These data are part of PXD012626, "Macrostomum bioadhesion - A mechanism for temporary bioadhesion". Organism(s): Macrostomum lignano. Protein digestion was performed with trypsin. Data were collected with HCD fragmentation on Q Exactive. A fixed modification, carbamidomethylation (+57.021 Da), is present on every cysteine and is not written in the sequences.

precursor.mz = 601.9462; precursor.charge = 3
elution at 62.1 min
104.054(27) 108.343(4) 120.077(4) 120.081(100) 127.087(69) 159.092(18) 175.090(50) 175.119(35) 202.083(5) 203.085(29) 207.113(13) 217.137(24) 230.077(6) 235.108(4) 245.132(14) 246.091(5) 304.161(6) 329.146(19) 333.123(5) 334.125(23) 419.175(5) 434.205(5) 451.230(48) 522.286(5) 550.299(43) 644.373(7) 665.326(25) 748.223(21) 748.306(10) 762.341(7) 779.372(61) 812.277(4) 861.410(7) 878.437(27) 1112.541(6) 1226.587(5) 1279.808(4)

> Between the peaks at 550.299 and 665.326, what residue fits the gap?
Gap 115.027: aspartate (D), residue mass 115.027.

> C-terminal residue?
Arginine, R.

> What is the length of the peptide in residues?
Residue count: 15.

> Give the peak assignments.
Imm-M 104.05, Imm-F 120.08, a(2) 175.09, y(1) 175.12, int. NS 202.08, b(2) 203.09, int. SF-CO 207.11, int. MI-CO 217.14, int. ND 230.08, int. SF 235.11, int. MI 245.13, int. MN 246.09, y(2) 304.16, int. VND 329.15, int. MNS 333.12, b(3) 334.13, y(3)-NH3 434.21, y(3) 451.23, y(4) 550.30, y(5) 665.33, y(6)-NH3 762.34, y(6) 779.37, y(7)-NH3 861.41, y(7) 878.44, y(9) 1112.54, y(10) 1226.59

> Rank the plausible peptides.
{"AMMIMNSFVNDVFER": 0.99}

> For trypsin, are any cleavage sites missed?
No missed sites.

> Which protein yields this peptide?
Histone H2B (A0A1I8IDS8), residues 273 to 287; the same sequence is also encoded elsewhere (other genes: 7).

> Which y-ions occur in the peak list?
y1, y2, y3, y4, y5, y6, y7, y9 and y10.